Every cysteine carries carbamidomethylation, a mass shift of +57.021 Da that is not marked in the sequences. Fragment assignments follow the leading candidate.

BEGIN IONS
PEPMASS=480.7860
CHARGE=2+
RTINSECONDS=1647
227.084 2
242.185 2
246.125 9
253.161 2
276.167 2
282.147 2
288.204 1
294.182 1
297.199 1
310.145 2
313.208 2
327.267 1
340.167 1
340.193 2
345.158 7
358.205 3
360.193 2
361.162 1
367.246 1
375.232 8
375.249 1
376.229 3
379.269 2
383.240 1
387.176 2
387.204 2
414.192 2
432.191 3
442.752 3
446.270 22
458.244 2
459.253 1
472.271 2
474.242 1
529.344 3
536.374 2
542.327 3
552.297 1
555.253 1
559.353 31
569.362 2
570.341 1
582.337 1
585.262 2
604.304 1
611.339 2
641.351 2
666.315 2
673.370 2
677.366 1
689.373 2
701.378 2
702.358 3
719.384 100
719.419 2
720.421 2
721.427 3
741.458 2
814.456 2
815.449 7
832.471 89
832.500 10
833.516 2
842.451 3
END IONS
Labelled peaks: 288.204 -> y2 +LR, 375.232 -> y3 +S, 446.270 -> y4 +A, 559.353 -> y5 +L, 719.384 -> y6 +C, 360.193 -> y6^2, 832.471 -> y7 +L, 242.185 -> b2 +KL, 673.370 -> b6, 358.205 -> y3-17, 542.327 -> y5-17, 701.378 -> y6-18, 702.358 -> y6-17, 814.456 -> y7-18, 815.449 -> y7-17, 472.271 -> parent-17^2, 345.158 -> int CLA, 387.204 -> int LCL, 432.191 -> int CLAS, 458.244 -> int LCLA
Candidate: KLCLASLR - 0.99
Calculated mass: 959.5586 Da
Matched intensity: 76%
Backbone bonds with an ion: 6 of 7
Measured neutral mass: 959.557 Da
Stretches of unproven order: L7-R8

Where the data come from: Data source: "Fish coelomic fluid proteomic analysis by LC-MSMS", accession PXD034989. The digestion used trypsin. Spectrometer: timsTOF Pro.